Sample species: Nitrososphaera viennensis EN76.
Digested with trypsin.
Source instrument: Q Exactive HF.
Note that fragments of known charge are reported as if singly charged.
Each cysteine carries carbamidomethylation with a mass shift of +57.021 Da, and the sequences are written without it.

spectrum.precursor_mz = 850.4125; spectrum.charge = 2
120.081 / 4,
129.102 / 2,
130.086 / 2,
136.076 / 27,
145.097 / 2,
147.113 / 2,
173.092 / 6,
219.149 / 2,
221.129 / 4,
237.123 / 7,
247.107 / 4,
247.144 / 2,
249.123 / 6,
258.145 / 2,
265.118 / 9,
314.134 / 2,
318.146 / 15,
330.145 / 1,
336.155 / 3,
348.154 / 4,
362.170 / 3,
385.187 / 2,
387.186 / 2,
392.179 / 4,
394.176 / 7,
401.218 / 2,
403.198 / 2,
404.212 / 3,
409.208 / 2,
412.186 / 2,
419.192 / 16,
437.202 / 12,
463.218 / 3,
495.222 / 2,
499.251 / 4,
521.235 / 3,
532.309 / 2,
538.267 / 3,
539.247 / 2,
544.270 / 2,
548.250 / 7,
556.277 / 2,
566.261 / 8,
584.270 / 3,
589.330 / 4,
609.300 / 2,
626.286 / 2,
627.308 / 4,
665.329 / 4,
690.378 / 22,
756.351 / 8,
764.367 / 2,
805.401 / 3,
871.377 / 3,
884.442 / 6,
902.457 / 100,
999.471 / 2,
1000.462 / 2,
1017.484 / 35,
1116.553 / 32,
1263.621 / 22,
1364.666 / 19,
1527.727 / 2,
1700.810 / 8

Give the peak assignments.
{"y1 +K": 147.113, "y3 +QE": 404.212, "y4 +K": 532.309, "y5 +G": 589.330, "y6 +T": 690.378, "y7 +D": 805.401, "y8 +P": 902.457, "y9 +D": 1017.484, "y10 +V": 1116.553, "y11 +F": 1263.621, "y12 +T": 1364.666, "y13 +Y": 1527.727, "y13^2+": 764.367, "b2 +AT": 173.092, "b3 +Y": 336.155, "b4 +T": 437.202, "b5 +F": 584.270, "y1-H2O": 129.102, "y1-NH3": 130.086, "y2-H2O": 258.145, "y3-NH3": 387.186, "y8-H2O": 884.442, "y9-H2O": 999.471, "y9-NH3": 1000.462, "b3-H2O": 318.146, "b4-H2O": 419.192, "b5-H2O": 566.261, "b6-H2O": 665.329, "a2": 145.097, "a4": 409.208, "a5": 556.277, "int(FV-CO)": 219.149, "int(TF-CO)": 221.129, "int(TY-CO)": 237.123, "int(TY-H2O)": 247.107, "int(FV)": 247.144, "int(TF)": 249.123, "int(TY)": 265.118, "int(PDT)": 314.134, "int(FVD)": 362.170, "int(YTF-H2O)": 394.176, "int(YTF)": 412.186, "int(TFVD)": 463.218, "int(PDTGK)": 499.251, "int(PDTGKQ)": 627.308, "immonium F": 120.081, "immonium Y": 136.076}

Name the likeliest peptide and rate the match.
ATYTFVDPDTGKQEK - 0.99

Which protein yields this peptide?
ABC efflux transporter, FtsX-domain permease protein (NVIE_028560, A0A060HPR4), residues 181 to 195.